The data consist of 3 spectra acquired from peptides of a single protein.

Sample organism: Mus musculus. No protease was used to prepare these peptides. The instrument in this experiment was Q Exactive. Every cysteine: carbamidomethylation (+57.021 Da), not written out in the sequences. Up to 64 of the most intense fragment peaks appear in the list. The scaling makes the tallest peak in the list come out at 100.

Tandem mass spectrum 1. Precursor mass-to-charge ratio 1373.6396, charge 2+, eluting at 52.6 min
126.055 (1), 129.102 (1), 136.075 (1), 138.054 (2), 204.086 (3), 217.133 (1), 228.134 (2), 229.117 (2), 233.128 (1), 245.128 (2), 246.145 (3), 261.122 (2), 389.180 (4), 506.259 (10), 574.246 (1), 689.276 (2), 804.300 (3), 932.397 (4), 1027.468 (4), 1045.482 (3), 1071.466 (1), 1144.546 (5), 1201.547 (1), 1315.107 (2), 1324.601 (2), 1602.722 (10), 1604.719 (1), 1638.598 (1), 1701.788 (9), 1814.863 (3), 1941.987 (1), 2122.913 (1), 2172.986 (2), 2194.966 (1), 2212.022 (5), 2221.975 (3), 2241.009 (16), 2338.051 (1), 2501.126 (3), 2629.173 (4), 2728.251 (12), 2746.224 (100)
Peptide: FPVDDDDKIVGGYTCRESSVPYQV - 99%
Ion assignments: 2241.009 is b20; 506.259 is y4; 1602.722 is y14; 1701.788 is y15; 1144.546 is b10; 389.180 is int. PYQ; 2629.173 is b23; 932.397 is b8; 1027.468 is b9-H2O; 1814.863 is y16; 1045.482 is b9; 804.300 is b7; 2501.126 is b22; 246.145 is y2; 228.134 is y2-H2O; 689.276 is b6; 229.117 is y2-NH3; 245.128 is b2; 1315.107 is b23++; 136.075 is Y immonium; 574.246 is b5; 217.133 is a2; 2338.051 is b21; 1071.466 is b19++

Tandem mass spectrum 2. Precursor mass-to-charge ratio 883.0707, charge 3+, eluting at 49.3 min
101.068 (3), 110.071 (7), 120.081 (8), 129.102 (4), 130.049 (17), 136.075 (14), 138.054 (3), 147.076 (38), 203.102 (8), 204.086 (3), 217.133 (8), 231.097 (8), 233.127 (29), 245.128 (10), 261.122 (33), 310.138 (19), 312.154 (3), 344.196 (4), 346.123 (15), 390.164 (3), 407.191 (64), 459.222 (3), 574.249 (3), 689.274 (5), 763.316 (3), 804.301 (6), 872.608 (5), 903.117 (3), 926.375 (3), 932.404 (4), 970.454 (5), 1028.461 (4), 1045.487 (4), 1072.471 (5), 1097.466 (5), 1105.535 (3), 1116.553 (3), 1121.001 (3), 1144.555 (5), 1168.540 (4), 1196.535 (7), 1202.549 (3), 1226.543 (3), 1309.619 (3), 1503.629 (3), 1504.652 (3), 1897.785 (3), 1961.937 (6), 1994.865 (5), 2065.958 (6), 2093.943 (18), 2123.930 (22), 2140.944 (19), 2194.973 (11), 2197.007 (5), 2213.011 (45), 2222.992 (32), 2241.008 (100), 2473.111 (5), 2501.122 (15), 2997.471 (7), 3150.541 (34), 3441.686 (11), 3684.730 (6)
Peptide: FPVDDDDKIVGGYTCRESSVPYQ - 99%
Ion assignments: 2241.008 is b20; 407.191 is y3; 2213.011 is a20; 147.076 is y1; 261.122 is int. PY; 2222.992 is b20-H2O; 233.127 is int. PY-CO; 2123.930 is b19-H2O; 310.138 is y2; 130.049 is y1-NH3; 2501.122 is b22; 136.075 is Y immonium; 245.128 is b2; 217.133 is a2; 120.081 is F immonium; 804.301 is b7; 1144.555 is b10; 689.274 is b6; 2473.111 is a22; 1028.461 is b9-NH3; 1045.487 is b9; 932.404 is b8; 344.196 is b3; 1121.001 is b20++; 574.249 is b5; 312.154 is int. PVD; 390.164 is y3-NH3; 459.222 is b4; 1116.553 is a10; 1226.543 is y10

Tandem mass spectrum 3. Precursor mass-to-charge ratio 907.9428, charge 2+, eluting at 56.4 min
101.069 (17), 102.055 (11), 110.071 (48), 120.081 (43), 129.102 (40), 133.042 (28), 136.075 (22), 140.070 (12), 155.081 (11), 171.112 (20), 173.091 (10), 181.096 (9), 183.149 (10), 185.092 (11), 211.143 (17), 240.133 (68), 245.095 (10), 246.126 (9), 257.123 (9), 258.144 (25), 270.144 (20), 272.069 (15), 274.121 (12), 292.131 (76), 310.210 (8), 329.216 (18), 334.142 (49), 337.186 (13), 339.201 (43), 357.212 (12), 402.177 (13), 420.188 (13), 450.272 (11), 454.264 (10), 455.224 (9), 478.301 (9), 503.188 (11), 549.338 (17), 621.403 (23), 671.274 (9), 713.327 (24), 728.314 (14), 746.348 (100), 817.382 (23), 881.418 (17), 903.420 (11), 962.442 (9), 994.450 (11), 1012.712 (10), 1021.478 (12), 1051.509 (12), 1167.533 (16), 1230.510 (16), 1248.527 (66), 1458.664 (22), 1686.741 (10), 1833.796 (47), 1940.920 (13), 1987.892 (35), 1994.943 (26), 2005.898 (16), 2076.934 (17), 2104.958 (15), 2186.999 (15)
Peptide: VASVPLPSSCAPAGTQCL - 99%
Ion assignments: 746.348 is y7; 292.131 is y2; 240.133 is b3-H2O; 1248.527 is y12; 339.201 is b4-H2O; 133.042 is C(cam) immonium; 258.144 is b3; 817.382 is y8; 1458.664 is y14; 171.112 is b2; 329.216 is a4; 101.069 is Q immonium; 549.338 is b6-H2O; 1230.510 is y12-H2O; 402.177 is y3-H2O; 420.188 is y3; 357.212 is b4; 274.121 is y2-H2O; 503.188 is int. PSSCA; 454.264 is b5; 455.224 is int. PAGTQ; 310.210 is int. VPL

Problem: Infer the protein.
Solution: Anionic trypsin-2 (Prss2, P07146).

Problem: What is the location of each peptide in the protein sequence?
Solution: FPVDDDDKIVGGYTCRESSVPYQ (16-38), FPVDDDDKIVGGYTCRESSVPYQV (16-39), VASVPLPSSCAPAGTQCL (123-140).

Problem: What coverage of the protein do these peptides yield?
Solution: Of the 246 residues in the protein, the peptides cover 42, or 17%.